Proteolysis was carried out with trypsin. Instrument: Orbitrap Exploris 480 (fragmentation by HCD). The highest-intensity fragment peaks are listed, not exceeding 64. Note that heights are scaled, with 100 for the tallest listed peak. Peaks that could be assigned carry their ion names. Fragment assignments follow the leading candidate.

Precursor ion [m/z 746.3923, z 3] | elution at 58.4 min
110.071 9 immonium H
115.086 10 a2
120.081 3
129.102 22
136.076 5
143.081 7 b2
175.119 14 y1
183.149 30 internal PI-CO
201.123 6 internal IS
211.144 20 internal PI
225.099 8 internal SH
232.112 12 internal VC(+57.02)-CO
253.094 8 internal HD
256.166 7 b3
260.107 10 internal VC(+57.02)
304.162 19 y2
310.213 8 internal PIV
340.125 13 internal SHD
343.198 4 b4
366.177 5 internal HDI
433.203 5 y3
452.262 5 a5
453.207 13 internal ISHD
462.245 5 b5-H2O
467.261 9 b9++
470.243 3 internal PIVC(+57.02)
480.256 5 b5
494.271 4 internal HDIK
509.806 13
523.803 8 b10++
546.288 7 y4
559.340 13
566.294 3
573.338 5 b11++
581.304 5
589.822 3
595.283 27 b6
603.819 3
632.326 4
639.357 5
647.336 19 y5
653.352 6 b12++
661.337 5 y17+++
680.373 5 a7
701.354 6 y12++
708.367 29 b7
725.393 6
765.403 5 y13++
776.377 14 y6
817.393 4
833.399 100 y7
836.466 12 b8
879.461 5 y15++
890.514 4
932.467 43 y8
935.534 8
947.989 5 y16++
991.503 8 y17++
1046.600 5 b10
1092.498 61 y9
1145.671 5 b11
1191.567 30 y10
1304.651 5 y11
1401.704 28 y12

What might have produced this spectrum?
AAISHDIKPIVC(+57.02)VGETLEER
Assignment confidence: 0.99
Other possibilities: n/a